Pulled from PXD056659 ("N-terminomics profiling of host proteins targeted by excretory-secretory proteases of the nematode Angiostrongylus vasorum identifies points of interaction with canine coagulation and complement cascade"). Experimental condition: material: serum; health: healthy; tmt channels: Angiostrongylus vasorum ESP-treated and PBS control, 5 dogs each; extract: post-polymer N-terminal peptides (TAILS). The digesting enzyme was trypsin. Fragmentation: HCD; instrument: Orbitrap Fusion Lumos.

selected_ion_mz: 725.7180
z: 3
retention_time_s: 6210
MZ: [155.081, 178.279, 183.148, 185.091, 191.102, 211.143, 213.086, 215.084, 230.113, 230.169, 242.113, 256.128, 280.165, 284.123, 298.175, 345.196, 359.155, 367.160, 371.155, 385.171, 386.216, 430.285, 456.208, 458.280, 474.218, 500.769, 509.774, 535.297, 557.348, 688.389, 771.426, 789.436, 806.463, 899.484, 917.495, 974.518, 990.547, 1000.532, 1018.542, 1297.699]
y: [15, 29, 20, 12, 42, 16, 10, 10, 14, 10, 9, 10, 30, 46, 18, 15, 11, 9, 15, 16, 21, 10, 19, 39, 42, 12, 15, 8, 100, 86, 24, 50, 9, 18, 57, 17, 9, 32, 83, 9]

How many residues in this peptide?
The peptide is 19 residues long.

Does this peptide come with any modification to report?
Yes, the peptide carries a TMT 6/10/11-plex tag on the N-terminus.

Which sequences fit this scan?
(tmt)-DIVMTQTPLSLSVSPGETA [99%]

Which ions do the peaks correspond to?
155.081 PG internal, 183.148 PL-CO internal, 185.091 SP internal, 191.102 y2, 211.143 PL internal, 230.113 TQ internal, 230.169 whole tag, 242.113 SPG internal, 280.165 PLS-H2O internal, 284.123 PGE internal, 298.175 PLS internal, 345.196 b1, 359.155 y4-H2O, 371.155 SPGE internal, 385.171 PGET internal, 430.285 a2, 456.208 y5-H2O, 458.280 b2, 474.218 y5, 557.348 b3, 688.389 b4, 771.426 b5-H2O, 789.436 b5, 899.484 b6-H2O, 917.495 b6, 990.547 a7, 1000.532 b7-H2O, 1018.542 b7, 1297.699 b10-H2O

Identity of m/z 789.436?
m/z 789.436 is identified as b5, representing the first 5 residues (DIVMT), charge 1+.

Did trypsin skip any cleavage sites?
Zero missed sites.